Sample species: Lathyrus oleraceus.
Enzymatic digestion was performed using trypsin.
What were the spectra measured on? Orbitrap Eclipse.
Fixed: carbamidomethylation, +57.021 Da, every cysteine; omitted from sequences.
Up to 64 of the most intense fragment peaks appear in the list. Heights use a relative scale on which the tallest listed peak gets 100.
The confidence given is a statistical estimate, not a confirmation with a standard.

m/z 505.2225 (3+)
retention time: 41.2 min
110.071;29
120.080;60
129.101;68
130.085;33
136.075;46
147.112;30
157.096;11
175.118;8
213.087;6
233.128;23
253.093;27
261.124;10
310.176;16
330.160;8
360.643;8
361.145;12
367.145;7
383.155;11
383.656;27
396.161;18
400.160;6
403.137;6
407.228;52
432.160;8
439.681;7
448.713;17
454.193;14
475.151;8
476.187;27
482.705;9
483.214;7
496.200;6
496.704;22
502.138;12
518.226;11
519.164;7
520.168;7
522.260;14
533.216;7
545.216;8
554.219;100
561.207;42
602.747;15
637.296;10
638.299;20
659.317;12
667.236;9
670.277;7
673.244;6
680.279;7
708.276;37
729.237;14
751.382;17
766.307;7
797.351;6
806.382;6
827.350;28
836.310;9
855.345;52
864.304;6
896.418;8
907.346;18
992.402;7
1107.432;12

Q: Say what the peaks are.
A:
mz,ion
147.112,y1
310.176,y2
407.228,y3
522.260,y4
659.317,y5
330.160,y5²⁺
806.382,y6
432.160,b3
561.207,b4
708.276,b5
855.345,b6
992.402,b7
496.704,b7²⁺
1107.432,b8
554.219,b8²⁺
602.747,b9²⁺
129.101,y1-H2O
130.085,y1-NH3
545.216,b8-H2O²⁺
533.216,a4
680.279,a5
827.350,a6
213.087,int DP
233.128,int PY-CO
253.093,int HD
261.124,int PY
400.160,int FHD
110.071,imm H
120.080,imm F
136.075,imm Y

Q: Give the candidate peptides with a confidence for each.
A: DRCEFFHDPYK (confident)

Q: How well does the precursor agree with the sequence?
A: From the calculated m/z, 505.2225, an error of 0.0 ppm follows.

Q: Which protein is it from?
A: Single-stranded DNA-binding protein WHY1, chloroplastic (KIW84_043919, A0A9D4XJA7, Pisum sativum), residues 160 to 170.

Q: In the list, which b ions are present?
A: b3, b4, b5, b6, b7, b8 and b9.